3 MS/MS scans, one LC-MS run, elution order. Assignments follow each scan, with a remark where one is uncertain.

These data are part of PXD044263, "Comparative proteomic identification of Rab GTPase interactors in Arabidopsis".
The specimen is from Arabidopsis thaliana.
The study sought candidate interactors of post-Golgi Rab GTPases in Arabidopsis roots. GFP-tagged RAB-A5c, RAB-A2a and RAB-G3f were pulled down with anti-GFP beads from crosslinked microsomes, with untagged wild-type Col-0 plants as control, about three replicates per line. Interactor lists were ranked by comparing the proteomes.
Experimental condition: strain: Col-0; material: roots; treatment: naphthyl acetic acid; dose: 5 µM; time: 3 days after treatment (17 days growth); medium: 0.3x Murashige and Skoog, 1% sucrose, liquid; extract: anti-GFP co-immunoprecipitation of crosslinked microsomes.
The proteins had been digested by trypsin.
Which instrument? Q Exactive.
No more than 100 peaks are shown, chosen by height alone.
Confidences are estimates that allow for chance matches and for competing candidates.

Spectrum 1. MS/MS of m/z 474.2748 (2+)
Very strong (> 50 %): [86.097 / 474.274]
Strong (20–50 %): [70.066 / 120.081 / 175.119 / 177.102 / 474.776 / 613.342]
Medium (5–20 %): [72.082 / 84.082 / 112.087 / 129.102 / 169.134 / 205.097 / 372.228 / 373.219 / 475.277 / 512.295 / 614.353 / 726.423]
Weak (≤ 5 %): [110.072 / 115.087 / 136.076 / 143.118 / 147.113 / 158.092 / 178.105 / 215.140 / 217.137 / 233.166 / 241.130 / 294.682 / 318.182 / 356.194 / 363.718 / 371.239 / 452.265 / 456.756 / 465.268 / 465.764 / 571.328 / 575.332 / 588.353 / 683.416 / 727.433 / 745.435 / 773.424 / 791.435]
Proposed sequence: GFLTRPTR, very low, 25%
Precursor neutral mass: 946.535 Da
Marked peaks: 474.27: prec++ | 86.10: imm. L/I | 177.10: a2 | 120.08: imm. F | 175.12: y1 | 474.78: prec++ M+1 | 70.07: imm. P | 613.34: y5-NH3 | 726.42: y6-NH3 | 205.10: b2 | 373.22: y3 | 475.28: prec++ M+2 | 112.09: imm. R-NH3 | 512.30: y4-NH3 | 372.23: y6++ | 745.44: a7 | 465.76: prec-NH3++ | 575.33: b5 | 371.24: internal LTR | 158.09: y1-NH3 | 727.43: y6-NH3 M+1 | 356.19: y3-NH3 | 318.18: b3 | 215.14: internal LT | 465.27: prec-H2O++ | 178.11: a2 M+1 | 363.72: y6-NH3++ | 773.42: b7

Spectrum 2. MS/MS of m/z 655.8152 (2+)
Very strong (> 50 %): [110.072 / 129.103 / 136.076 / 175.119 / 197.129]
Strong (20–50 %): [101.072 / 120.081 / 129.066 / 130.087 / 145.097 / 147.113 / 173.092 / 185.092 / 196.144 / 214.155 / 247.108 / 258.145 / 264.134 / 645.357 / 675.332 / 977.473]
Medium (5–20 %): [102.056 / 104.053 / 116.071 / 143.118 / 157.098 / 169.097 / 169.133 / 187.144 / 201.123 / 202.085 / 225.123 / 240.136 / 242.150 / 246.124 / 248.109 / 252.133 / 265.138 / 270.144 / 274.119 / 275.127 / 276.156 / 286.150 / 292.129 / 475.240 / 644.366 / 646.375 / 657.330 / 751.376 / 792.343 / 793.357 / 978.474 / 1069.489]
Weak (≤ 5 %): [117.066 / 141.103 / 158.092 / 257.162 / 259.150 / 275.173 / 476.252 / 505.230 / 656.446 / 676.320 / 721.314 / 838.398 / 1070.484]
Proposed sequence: QIGSSYGLDDQK, high, 85%
Modifications: none
Precursor neutral mass: 1309.616 Da
Residues the ladder does not order: Q1-I2, G3-S5, G7-L8
Marked peaks: 136.08: imm. Y | 129.10: y1-H2O | 147.11: y1 | 258.15: y2-NH3 | 101.07: a1 | 130.09: y1-NH3 | 214.16: a2 | 675.33: y6 | 1069.49: y10 | 242.15: b2 | 225.12: b2-NH3 | 1070.48: y10 M+1 | 505.23: y4 | 257.16: y2-H2O | 838.40: y7 | 275.17: y2 | 259.15: y2-NH3 M+1

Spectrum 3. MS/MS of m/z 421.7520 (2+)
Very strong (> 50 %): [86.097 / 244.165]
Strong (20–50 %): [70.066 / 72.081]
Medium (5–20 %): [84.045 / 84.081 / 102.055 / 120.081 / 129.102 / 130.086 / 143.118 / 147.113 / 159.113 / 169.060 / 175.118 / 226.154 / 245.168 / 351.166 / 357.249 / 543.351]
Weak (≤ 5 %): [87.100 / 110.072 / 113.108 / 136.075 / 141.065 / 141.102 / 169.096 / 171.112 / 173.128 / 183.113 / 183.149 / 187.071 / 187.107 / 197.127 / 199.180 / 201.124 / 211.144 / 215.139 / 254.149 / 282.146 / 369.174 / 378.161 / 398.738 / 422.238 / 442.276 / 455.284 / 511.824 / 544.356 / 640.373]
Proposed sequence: EGLSVLPK, high, 90%
Modifications: none
Precursor neutral mass: 841.489 Da
Residues the ladder does not order: E1-G2, S4-V5
Marked peaks: 86.10: imm. L/I | 244.17: y2 | 70.07: imm. P | 72.08: imm. V | 147.11: y1 | 129.10: y1-H2O | 84.08: imm. K-NH3 | 357.25: y3 | 84.05: imm. E-H2O | 543.35: y5 | 143.12: internal GL-CO | 226.15: y2-H2O | 102.06: a1 | 169.06: b2-H2O | 159.11: internal SV-CO | 130.09: y1-NH3 | 245.17: y2 M+1 | 369.17: b4-H2O | 187.11: internal SV | 169.10: internal SV-H2O | 173.13: internal LS-CO | 87.10: imm. L/I M+1 | 171.11: internal GL | 187.07: b2 | 183.11: internal LS-H2O | 282.15: b3-H2O | 201.12: internal LS | 211.14: internal LP | 183.15: internal LP-CO | 544.36: y5 M+1